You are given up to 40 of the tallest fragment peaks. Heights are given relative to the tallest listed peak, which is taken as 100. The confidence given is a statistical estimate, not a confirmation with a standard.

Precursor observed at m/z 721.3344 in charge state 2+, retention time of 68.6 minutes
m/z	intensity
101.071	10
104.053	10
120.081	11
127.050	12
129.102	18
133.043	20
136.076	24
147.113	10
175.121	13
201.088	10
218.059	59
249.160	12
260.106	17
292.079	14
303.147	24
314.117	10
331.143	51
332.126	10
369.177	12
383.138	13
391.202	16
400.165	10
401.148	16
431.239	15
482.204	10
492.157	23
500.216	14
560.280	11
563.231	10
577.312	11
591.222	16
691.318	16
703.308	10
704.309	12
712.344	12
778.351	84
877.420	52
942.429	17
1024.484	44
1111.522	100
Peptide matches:
  C[Carbamidomethyl]GISFVSMEGAQR, 99%
Modifications: carbamidomethylation on C1
Precursor error: +3.7 ppm
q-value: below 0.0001
Measured neutral mass: 1440.654 Da
Residues whose order the peaks leave open: C1-G2, G10-Q12
Marked peaks: 101.071 (imm. Q), 104.053 (imm. M), 120.081 (imm. F), 133.043 (a1), 175.121 (y1), 218.059 (b2), 303.147 (a3), 331.143 (b3), 400.165 (b4-18), 431.239 (y4), 560.280 (y5), 691.318 (y6), 778.351 (y7), 877.420 (y8), 1024.484 (y9), 1111.522 (y10)

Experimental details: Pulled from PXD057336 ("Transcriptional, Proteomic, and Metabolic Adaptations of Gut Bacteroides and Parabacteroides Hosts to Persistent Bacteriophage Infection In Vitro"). The protein sample was treated with trypsin for digestion. Instrument: Orbitrap Exploris 480; fragmentation: HCD.